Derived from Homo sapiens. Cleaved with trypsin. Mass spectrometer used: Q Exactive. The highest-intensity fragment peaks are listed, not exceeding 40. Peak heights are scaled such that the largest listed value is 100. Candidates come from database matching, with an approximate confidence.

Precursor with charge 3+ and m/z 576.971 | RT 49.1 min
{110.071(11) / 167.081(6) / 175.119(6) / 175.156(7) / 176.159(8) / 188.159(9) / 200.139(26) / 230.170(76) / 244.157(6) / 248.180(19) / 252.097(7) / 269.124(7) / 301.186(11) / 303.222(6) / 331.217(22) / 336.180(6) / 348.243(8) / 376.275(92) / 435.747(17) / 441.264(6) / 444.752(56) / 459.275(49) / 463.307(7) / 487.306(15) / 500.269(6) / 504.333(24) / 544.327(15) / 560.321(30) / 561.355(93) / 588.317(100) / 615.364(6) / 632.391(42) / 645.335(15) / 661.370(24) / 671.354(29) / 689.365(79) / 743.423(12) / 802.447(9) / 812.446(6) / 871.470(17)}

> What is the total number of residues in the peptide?
Residues: 11.

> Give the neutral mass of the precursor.
Take the m/z, subtract 1.00728, multiply what remains by 3, and you get 1727.891 Da.

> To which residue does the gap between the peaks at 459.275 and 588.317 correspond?
Gap: 129.042 | Match: glutamate (E) | Residue mass: 129.043

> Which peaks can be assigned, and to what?
230.17 [cleaved tag] | 244.16 [y2-NH3++] | 303.22 [a1+] | 331.22 [b1+] | 376.28 [y1+] | 441.26 [b2-H2O+] | 459.28 [b2+] | 487.31 [y2-NH3+] | 504.33 [y2+] | 544.33 [y3-NH3+] | 560.32 [a3+] | 561.36 [y3+] | 588.32 [b3+] | 615.36 [y4-NH3+] | 632.39 [y4+] | 661.37 [a4+] | 671.35 [b4-H2O+] | 689.37 [b4+] | 743.42 [y5-NH3+] | 802.45 [b5+] | 871.47 [b6-H3PO4+]

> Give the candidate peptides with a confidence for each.
[+229.1629]-TQETLS[+79.9663]QAGQK[+229.1629]
Confidence in the match: 98%